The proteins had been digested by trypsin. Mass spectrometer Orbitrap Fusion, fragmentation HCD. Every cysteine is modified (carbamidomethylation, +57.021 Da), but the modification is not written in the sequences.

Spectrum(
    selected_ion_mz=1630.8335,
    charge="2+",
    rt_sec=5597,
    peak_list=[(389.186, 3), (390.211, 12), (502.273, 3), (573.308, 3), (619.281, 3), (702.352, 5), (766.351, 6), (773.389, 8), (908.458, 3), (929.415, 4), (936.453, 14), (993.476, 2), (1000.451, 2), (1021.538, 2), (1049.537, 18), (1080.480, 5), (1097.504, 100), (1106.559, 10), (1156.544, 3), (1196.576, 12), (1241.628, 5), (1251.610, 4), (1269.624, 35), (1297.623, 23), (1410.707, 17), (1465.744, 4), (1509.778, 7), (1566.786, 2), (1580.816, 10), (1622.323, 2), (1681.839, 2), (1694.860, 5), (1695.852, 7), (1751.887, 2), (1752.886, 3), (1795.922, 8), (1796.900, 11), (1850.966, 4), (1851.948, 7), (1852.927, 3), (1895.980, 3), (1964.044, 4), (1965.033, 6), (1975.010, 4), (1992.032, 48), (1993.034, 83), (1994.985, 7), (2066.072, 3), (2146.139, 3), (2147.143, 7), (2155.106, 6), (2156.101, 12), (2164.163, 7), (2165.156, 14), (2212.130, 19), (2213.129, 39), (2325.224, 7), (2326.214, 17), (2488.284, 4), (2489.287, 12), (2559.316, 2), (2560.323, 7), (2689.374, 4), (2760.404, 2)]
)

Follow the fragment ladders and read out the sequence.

Since the precursor at m/z 1630.8335 has charge 2+, its neutral mass is 3259.652 Da.

y ladder from the C-terminus, baseline water + proton = 19.018:
y ion 390.211: +371.193 = a gap of unknown composition
y ion 619.281: +229.070 = possibly D + N
y ion 766.351: +147.070 = F
y ion 929.415: +163.064 = Y
y ion 1000.451: +71.036 = A
y ion 1097.504: +97.053 = P
y ion 1196.576: +99.072 = V
y ion 1297.623: +101.047 = T
y ion 1410.707: +113.084 = L/I
y ion 1509.778: +99.071 = V
y ion 1580.816: +71.038 = A
y ion 1694.860: +114.044 = N
y ion 1795.922: +101.062 = T
y ion 1992.032: +196.110 = possibly P + V
y ion 2155.106: +163.074 = Y
y ion 2212.130: +57.024 = G
y ion 2488.284: +276.154 = possibly L/I + Y
y ion 2559.316: +71.032 = A
The gap from the last y ion to the whole peptide (MH+) is 701.34, which corresponds to a gap of unknown composition

b series, read from the N-terminus, beginning at a proton (1.007):
b ion 389.186: +388.179 = a gap of unknown composition
b ion 502.273: +113.087 = L/I
b ion 573.308: +71.035 = A
b ion 702.352: +129.044 = E
b ion 773.389: +71.037 = A
b ion 936.453: +163.064 = Y
b ion 1049.537: +113.084 = L/I
b ion 1106.559: +57.022 = G
b ion 1269.624: +163.065 = Y
b ion 1465.744: +196.120 = possibly P + V
b ion 1566.786: +101.042 = T

That gives (388.179 Da)LAEAYLGY(196.120 Da)TNAVLTVPAYF(229.070 Da)(371.193 Da); these steps do not settle the rest. L stands for leucine or isoleucine, which have the same mass.

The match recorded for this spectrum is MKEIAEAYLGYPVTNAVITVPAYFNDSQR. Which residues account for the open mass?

388.179: MKE, 388.178 by calculation
196.120: PV, 196.121 by calculation
229.070: ND, 229.070 by calculation
371.193: SQR, 371.192 by calculation
The whole peptide comes to 3259.622 Da, against 3259.652 measured.

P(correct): 99%
Marked peaks: [(1097.504, "y9"), (1993.034, "y18 iso1"), (1992.032, "y18"), (2213.129, "y20 iso1"), (1269.624, "b11"), (1297.623, "y11"), (2212.130, "y20"), (1049.537, "b9"), (1410.707, "y12"), (2165.156, "b20 iso1"), (936.453, "b8"), (1196.576, "y10"), (2156.101, "y19 iso1"), (2489.287, "y22 iso1"), (390.211, "y3"), (1580.816, "y14"), (1106.559, "b10"), (773.389, "b7"), (1795.922, "y16"), (1695.852, "y15 iso1"), (1509.778, "y13"), (2164.163, "b20"), (2560.323, "y23 iso1"), (2147.143, "b20-H2O iso1"), (1965.033, "b18 iso1"), (2155.106, "y19"), (766.351, "y6"), (702.352, "b6"), (1241.628, "a11"), (1080.480, "y9-NH3"), (1694.860, "y15"), (929.415, "y7"), (2488.284, "y22"), (1465.744, "b13"), (1251.610, "b11-H2O"), (1975.010, "y18-NH3"), (1964.044, "b18"), (1752.886, "b16 iso1"), (619.281, "y5"), (389.186, "b3"), (573.308, "b5"), (2146.139, "b20-H2O"), (908.458, "a8"), (502.273, "b4"), (1751.887, "b16"), (2559.316, "y23"), (1000.451, "y8"), (1566.786, "b14"), (1622.323, "precursor-NH3 2+"), (1021.538, "a9")]